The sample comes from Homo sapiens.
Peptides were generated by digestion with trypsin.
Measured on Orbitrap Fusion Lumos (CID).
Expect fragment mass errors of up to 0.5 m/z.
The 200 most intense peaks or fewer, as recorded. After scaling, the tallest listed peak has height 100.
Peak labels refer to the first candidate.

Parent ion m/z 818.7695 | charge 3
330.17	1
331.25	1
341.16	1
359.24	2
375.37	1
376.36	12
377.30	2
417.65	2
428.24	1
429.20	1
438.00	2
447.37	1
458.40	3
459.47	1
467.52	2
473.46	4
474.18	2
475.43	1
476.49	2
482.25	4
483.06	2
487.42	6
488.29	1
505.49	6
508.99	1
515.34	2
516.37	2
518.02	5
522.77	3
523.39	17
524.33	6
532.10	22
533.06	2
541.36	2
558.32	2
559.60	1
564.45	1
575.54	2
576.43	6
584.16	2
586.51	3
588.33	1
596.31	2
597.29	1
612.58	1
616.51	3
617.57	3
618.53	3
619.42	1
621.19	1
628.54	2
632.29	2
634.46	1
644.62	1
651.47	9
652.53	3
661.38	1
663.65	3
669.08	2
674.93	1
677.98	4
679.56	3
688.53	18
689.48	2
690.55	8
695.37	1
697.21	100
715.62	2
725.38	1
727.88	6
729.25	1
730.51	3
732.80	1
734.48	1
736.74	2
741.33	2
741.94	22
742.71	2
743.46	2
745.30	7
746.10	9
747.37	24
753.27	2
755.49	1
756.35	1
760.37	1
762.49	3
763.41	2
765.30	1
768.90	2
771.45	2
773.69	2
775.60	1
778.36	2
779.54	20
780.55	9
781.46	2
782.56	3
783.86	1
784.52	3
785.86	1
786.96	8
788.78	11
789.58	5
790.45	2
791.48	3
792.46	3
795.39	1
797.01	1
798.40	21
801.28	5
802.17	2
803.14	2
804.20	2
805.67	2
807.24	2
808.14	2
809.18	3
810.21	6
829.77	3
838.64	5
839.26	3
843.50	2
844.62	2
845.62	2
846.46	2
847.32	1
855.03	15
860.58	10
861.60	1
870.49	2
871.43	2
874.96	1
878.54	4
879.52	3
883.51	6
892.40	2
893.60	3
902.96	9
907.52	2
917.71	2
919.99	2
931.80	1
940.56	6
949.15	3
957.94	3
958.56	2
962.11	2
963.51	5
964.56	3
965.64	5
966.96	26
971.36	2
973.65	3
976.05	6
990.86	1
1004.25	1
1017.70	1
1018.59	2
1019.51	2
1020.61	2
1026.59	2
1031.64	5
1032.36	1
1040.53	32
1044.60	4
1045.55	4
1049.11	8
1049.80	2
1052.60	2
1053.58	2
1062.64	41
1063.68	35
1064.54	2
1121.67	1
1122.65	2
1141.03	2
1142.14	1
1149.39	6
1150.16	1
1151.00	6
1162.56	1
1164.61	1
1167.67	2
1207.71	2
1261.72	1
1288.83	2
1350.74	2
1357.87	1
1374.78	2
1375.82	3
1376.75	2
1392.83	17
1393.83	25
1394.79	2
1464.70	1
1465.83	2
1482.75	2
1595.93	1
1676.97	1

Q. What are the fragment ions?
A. y1 (376.36); y1 iso1 (377.30); b2 (487.42); b2 iso1 (488.29); y2 (523.39); y2 iso1 (524.33); b7++ (532.10); b3 (616.51); y3 (651.47); y3 iso1 (652.53); y10++ (697.21); y4-NH3 (762.49); y4-NH3 iso1 (763.41); y4 (779.54); y4 iso1 (780.55); b12++ (788.78); b13++ (838.64); y5-H2O (860.58); y5-H2O iso1 (861.60); y5 (878.54); b6 (963.51); b6 iso1 (964.56); y6 (965.64); b15++ (966.96); b7-H2O (1044.60); y7 (1052.60); y7 iso1 (1053.58); b7 (1062.64); b7 iso1 (1063.68); y10 (1392.83)

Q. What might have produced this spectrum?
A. EK[TMT6plex]EEFAVPENSSVQQFK[TMT6plex]
ID confidence: 0.99

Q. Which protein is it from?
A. Ubiquilin-1 (UBQLN1, Q9UMX0), residues 46 to 62; number of other genes with the same peptide: 1.

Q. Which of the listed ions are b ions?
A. b2, b3, b6, b7, b12, b13 and b15.

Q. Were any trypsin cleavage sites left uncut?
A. Yes: after K2 (1 in all).